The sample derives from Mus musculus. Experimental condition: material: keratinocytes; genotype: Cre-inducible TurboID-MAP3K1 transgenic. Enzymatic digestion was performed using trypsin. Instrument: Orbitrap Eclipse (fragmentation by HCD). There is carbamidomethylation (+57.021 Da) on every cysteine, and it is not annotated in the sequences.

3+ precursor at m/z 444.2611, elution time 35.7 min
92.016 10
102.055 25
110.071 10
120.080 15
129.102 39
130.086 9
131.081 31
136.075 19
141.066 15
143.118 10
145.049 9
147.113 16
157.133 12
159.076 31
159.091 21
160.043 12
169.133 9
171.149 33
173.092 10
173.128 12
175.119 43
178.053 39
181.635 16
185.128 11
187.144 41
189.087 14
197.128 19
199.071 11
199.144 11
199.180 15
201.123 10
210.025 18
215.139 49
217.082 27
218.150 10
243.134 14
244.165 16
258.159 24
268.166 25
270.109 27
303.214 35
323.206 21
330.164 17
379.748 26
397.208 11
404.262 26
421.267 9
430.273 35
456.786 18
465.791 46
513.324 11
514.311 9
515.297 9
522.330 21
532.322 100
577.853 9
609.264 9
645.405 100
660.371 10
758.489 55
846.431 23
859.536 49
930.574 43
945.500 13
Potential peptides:
- ASELATLIQTKR, 0.99
PTMs: none; Chemical formula: C57H103N17O19; Precursor error: -0.1 ppm; Share of listed intensity explained: 68%; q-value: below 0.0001; Source protein: Supervillin (Svil, Q8K4L3); Location: 1452-1463; Protein's organism: Mus musculus; Neutral mass: 1329.761 Da; Order not fixed by the main ion series: A1-S2
Peak identities:
- 175.119: y1
- 303.214: y2
- 404.262: y3
- 532.322: y4
- 645.405: y5
- 323.206: y5(2+)
- 758.489: y6
- 379.748: y6(2+)
- 859.536: y7
- 430.273: y7(2+)
- 930.574: y8
- 465.791: y8(2+)
- 522.330: y9(2+)
- 159.076: b2
- 514.311: y4-18
- 515.297: y4-17
- 421.267: y7-18(2+)
- 456.786: y8-18(2+)
- 513.324: y9-18(2+)
- 577.853: y10-18(2+)
- 141.066: b2-18
- 270.109: b3-18
- 131.081: a2
- 157.133: int(LA-28)
- 173.092: int(AT)
- 185.128: int(LA)
- 187.144: int(TL-28)
- 189.087: int(SE-28)
- 197.128: int(TL-18)
- 199.071: int(SE-18)
- 215.139: int(TL)
- 217.082: int(SE)
- 243.134: int(EL)
- 330.164: int(SEL)
- 102.055: immonium E